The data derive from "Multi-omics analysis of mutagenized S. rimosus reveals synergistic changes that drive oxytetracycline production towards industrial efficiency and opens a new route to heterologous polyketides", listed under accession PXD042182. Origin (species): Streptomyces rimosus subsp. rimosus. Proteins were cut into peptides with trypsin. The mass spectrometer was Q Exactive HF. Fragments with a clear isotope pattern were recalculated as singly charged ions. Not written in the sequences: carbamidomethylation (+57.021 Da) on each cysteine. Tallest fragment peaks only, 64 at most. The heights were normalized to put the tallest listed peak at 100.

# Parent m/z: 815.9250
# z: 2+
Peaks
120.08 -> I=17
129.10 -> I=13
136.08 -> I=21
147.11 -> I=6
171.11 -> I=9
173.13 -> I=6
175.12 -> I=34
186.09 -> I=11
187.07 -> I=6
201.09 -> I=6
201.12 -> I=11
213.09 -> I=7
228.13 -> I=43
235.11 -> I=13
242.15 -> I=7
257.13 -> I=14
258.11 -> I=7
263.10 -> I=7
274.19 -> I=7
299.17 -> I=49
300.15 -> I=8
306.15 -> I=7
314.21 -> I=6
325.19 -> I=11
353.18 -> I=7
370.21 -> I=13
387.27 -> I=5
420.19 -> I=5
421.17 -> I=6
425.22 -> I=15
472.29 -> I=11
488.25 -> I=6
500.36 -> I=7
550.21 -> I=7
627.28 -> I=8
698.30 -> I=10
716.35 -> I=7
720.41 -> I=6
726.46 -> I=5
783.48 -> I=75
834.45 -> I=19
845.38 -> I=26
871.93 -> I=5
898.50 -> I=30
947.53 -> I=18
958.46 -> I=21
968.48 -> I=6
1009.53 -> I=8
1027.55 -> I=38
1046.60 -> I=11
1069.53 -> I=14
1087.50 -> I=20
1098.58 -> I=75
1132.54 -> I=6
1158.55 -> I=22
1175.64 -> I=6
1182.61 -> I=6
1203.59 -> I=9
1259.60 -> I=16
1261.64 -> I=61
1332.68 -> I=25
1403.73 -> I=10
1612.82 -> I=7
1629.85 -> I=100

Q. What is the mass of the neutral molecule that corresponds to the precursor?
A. 1629.835 Da [(m/z − 1.00728) × 2].

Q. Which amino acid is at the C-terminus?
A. Arginine, symbol R.

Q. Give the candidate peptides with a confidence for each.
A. LNAAYAEDGPELLVR (99%)

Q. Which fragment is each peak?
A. y1 at 175.12 | y2 at 274.19 | y3 at 387.27 | y4 at 500.36 | y6 at 726.46 | y7 at 783.48 | y8 at 898.50 | y9 at 1027.55 | y10 at 1098.58 | y11 at 1261.64 | y12 at 1332.68 | y13 at 1403.73 | b2 at 228.13 | b3 at 299.17 | b4 at 370.21 | y9-H2O at 1009.53 | b4-NH3 at 353.18 | int. NA at 186.09 | int. AE at 201.09 | int. AY at 235.11 | int. NAA at 257.13 | int. AAY at 306.15 | int. NAAY at 420.19 | Imm-Y at 136.08

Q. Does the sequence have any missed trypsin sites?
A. No.